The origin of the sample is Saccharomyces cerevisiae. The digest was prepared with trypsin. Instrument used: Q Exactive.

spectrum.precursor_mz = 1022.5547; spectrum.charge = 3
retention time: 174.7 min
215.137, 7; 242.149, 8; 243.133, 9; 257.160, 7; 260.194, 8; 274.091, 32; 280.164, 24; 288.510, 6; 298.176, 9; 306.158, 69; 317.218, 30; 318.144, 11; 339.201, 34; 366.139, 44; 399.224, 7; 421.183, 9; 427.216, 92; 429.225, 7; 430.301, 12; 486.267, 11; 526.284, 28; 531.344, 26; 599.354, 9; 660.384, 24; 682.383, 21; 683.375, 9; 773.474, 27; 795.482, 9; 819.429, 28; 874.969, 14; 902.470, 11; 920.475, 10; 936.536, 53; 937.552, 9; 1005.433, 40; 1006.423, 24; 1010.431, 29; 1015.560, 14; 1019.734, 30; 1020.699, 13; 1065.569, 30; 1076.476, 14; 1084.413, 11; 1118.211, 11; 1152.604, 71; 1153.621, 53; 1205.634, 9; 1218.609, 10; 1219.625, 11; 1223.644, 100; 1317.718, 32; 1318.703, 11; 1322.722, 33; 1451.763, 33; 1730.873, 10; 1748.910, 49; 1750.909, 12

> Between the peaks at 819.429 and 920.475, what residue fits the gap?
Spacing 101.046 -> threonine (T), residue mass 101.048.

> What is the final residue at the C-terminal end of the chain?
That is lysine (K).

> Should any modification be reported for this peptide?
No, none to report.

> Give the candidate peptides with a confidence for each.
GYPIQFLTIGAGVPSLEVASEYIETLGLK
Confidence in the match: 0.99
Other candidates: -

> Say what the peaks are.
260.194 -> y2 | 317.218 -> y3 | 430.301 -> y4 | 531.344 -> y5 | 660.384 -> y6 | 773.474 -> y7 | 936.536 -> y8 | 1065.569 -> y9 | 1152.604 -> y10 | 1223.644 -> y11 | 1322.722 -> y12 | 1451.763 -> y13 | 1748.910 -> y16 | 874.969 -> y16^2+ | 318.144 -> b3 | 819.429 -> b7 | 920.475 -> b8 | 1317.718 -> b13 | 1205.634 -> y11-H2O | 902.470 -> b8-H2O | 1015.560 -> b9-H2O | 215.137 -> internal LT | 242.149 -> internal IQ | 243.133 -> internal LE | 280.164 -> internal PSL-H2O | 298.176 -> internal PSL | 339.201 -> internal PIQ | 427.216 -> internal PSLE | 486.267 -> internal PIQF | 526.284 -> internal PSLEV | 599.354 -> internal PIQFL